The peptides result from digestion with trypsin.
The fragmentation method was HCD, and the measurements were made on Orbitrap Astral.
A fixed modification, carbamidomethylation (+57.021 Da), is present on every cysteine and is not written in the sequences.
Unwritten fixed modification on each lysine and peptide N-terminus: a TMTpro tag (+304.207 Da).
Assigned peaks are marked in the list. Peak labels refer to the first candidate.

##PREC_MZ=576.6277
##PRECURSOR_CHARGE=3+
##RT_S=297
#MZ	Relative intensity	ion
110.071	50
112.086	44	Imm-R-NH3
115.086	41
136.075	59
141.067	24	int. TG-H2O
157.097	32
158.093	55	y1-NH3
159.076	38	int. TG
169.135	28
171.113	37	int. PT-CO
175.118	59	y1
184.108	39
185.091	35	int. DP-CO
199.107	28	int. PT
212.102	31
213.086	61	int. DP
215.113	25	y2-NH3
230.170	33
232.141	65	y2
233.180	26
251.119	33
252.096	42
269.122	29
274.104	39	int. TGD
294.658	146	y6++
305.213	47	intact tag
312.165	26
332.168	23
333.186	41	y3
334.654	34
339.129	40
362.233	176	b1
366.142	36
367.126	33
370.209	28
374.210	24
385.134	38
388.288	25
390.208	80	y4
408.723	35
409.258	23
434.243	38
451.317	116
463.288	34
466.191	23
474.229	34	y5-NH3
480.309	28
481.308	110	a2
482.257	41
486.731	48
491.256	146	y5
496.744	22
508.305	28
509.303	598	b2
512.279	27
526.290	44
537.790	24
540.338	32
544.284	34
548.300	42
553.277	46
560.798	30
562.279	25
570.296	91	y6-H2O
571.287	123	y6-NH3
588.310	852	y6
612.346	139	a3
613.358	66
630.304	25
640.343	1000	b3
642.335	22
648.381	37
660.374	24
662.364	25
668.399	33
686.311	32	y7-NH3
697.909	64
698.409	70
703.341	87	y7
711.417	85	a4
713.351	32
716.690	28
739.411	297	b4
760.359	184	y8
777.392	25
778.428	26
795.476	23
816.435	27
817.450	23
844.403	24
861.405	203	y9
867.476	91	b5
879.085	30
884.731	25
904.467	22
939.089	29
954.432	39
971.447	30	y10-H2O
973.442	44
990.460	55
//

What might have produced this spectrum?
GFMVQTGDPTGTGR [very strong, 99%]